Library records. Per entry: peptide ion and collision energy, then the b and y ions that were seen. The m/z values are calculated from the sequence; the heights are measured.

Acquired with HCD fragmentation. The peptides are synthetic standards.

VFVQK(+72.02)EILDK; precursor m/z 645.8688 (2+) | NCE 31
147.113 19 y1+
247.144 100 b2+
262.140 30 y2+
346.213 1 b3+
375.224 21 y3+
473.266 7 y7++
474.271 2 b4+
488.308 23 y4+
522.800 11 y8++
617.350 17 y5+
674.387 2 b5+
803.430 1 b6+
817.467 48 y6+
945.525 29 y7+
1044.594 61 y8+
1191.662 7 y9+

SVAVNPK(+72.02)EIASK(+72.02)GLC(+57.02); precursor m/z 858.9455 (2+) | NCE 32
187.108 58 b2+
258.145 100 b3+
349.154 50 y3+
357.213 19 b4+
471.256 14 b5+
568.309 2 b6+
584.814 4 b11++
636.302 10 y5+
707.339 10 y6+
713.383 12 b13++
897.468 11 b8+
949.466 2 y8+
1010.552 6 b9+
1081.589 16 b10+
1168.621 12 b11+
1459.746 3 y12+
1629.852 6 y14+

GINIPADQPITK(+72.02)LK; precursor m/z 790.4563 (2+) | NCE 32
147.113 5 y1+
171.113 56 b2+
260.197 6 y2+
285.156 100 b3+
398.240 10 b4+
450.282 3 y7++
460.313 3 y3+
543.314 4 y9++
561.361 10 y4+
591.840 13 y10++
648.382 1 y11++
681.357 1 b7+
771.497 21 y6+
809.415 1 b8+
899.556 7 y7+
906.468 1 b9+
1014.583 4 y8+
1085.620 9 y9+
1182.673 64 y10+
1295.757 2 y11+

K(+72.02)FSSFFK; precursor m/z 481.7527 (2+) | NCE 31
147.113 52 y1+
294.181 42 y2+
335.166 1 b5++
348.192 18 b2+
381.695 1 y6++
435.224 13 b3+
441.250 19 y3+
522.256 4 b4+
528.282 15 y4+
615.314 100 y5+
669.324 2 b5+
762.382 60 y6+
816.393 1 b6+

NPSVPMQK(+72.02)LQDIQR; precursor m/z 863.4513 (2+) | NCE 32
175.119 5 y1+
212.103 30 b2+
299.135 9 b3+
303.178 3 y2+
398.203 3 b4+
416.262 9 y3+
531.289 5 y4+
616.327 1 y9++
626.297 1 b6+
659.347 5 y5+
664.853 13 y10++
714.387 3 y11++
772.431 4 y6+
806.430 1 y13++
954.471 1 b8+
972.547 6 y7+
1100.606 5 y8+
1231.646 3 y9+
1328.699 100 y10+
1427.767 5 y11+
1514.800 5 y12+